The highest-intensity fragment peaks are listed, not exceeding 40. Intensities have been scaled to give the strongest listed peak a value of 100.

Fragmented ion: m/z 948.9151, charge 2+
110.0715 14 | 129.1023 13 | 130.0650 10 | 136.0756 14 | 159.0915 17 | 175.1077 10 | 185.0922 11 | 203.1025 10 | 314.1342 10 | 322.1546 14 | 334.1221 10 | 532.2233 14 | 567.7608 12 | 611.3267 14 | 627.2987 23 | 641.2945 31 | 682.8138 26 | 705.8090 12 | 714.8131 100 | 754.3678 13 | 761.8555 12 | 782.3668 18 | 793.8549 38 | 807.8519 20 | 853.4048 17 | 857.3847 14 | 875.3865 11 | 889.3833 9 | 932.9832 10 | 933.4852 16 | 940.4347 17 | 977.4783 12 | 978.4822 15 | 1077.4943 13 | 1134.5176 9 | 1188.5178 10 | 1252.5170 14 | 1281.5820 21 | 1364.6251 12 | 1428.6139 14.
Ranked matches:
#1 TTEEALHASHGFM(ox)WYT, firm
Theoretical neutral mass: 1895.8148 Da
Precursor mass error: +0.4 ppm
Backbone bonds with an ion: 12 of 15
Neutral mass: 1895.816 Da
Residues the ladder does not order: E3-A5
Peaks accounted for: [(110.07, "imm. H"), (136.08, "imm. Y"), (159.09, "imm. W"), (175.11, "a2"), (185.09, "b2-H2O"), (203.10, "b2"), (314.13, "b3-H2O"), (334.12, "internal M(ox)W"), (532.22, "b5"), (567.76, "b11++"), (627.30, "b6-H2O"), (641.29, "b12++"), (705.81, "b13-H2O++"), (714.81, "b13++"), (754.37, "a7"), (782.37, "b7"), (807.85, "b14++"), (853.40, "b8"), (889.38, "b15++"), (940.43, "b9"), (1077.49, "b10"), (1134.52, "b11"), (1188.52, "y10-CH4SO"), (1252.52, "y10"), (1281.58, "b12"), (1364.63, "b13-CH4SO"), (1428.61, "b13")]

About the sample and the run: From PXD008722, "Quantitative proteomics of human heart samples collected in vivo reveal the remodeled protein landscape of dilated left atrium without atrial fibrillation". Sample from Homo sapiens. Sample details: material: right atrium biopsy; clinical group: mitral valve regurgitation; fraction: 7. Enzyme used for proteolysis: trypsin. Instrument: Q Exactive; fragmentation: HCD.